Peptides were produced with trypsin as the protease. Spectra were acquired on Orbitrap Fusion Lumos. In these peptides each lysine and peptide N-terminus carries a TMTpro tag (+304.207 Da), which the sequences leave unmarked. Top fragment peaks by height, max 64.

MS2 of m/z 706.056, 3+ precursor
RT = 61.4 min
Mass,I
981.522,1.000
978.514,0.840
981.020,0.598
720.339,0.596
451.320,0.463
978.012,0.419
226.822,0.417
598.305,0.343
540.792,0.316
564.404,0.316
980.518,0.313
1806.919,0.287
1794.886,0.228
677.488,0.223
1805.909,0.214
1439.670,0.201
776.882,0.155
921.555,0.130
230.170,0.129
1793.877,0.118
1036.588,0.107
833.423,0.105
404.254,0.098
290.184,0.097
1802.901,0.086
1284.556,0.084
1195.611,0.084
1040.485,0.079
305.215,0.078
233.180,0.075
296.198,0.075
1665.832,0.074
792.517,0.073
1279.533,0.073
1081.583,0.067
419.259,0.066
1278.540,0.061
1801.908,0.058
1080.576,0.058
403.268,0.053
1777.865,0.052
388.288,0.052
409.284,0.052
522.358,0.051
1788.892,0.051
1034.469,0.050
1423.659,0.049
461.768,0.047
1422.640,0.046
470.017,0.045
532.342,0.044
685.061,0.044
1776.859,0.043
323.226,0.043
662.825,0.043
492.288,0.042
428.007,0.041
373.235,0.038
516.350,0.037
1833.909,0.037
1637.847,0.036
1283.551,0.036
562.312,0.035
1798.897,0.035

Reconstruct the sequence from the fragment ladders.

The precursor ion (m/z 706.056, charge 3+) has a neutral mass of 2115.146 Da.

The y ions, taken from the C-terminus, build up from water plus a proton (19.018):
y1 451.320: +432.302 = K(+304.21)
y2 564.404: +113.084 = L/I
y3 677.488: +113.084 = L/I
y4 792.517: +115.029 = D
y5 921.555: +129.038 = E
y6 1036.588: +115.033 = D
Between the last y ion and the whole peptide (MH+): 1079.57 = an open gap

Reading the b ions from the N-terminus, with a proton (1.007) as the start:
b1 419.259: +418.252 = N with the terminal +304.21
b2 532.342: +113.083 = L/I
b(n) 1080.576: +548.234 = an open gap
b(n) 1195.611: +115.035 = D
b(n) 1439.670: +244.059 = maybe D + E; order not shown
b(n) 1665.832: +226.162 = tentatively L/I + L/I
Last b ion to whole peptide (MH+, less water): 432.31 = K(+304.21)

What the steps support is NL[548.234]DEDLLK; they leave the rest open. L = Leu or Ile.

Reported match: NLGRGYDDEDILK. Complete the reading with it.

GRGYD accounts for the 548.234 gap (calc. 548.234).
Peptide mass: 2115.146 Da (calculated).

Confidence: 0.99
Fragment annotation:
451.320 y(1) +K
564.404 y(2) +L
677.488 y(3) +I
792.517 y(4) +D
921.555 y(5) +E
1036.588 y(6) +D
419.259 b(1) +N
532.342 b(2) +L
373.235 b(4)^2+ +GR
1080.576 b(7) +GYD
540.792 b(7)^2+
1195.611 b(8) +D
598.305 b(8)^2+
662.825 b(9)^2+ +E
1439.670 b(10) +D
720.339 b(10)^2+
776.882 b(11)^2+ +I
1665.832 b(12) +L
833.423 b(12)^2+
1422.640 b(10)-17
1637.847 a(12)
305.215 intact tag
1081.583 b(7) M+1